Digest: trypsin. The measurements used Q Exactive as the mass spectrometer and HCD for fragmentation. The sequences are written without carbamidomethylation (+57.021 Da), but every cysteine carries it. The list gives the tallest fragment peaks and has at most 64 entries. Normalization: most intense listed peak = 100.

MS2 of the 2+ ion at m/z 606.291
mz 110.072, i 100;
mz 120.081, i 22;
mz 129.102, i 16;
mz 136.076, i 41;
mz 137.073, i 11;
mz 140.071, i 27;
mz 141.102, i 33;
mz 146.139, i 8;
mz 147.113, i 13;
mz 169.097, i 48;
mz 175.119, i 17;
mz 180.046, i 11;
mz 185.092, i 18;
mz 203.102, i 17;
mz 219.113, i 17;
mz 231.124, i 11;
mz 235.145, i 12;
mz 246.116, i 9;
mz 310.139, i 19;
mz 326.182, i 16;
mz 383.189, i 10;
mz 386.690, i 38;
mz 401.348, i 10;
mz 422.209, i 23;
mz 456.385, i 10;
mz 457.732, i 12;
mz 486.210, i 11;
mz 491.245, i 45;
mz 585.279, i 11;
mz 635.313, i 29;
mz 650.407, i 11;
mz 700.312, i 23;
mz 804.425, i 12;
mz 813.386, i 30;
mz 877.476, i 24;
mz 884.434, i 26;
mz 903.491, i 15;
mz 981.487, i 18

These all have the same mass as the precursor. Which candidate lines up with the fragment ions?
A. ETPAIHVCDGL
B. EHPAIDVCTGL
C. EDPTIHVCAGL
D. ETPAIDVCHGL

Candidate D. Count of matched b and y ions: 5 for A, 0 for B, 0 for C and 8 for D.

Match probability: 99%
Peak labels: immonium H 110.072, y9(2+) 491.245, y7 813.386, y8 884.434, y6 700.312, b3-18 310.139, y9 981.487, a2 203.102, y3 326.182, y4 486.210, y5 585.279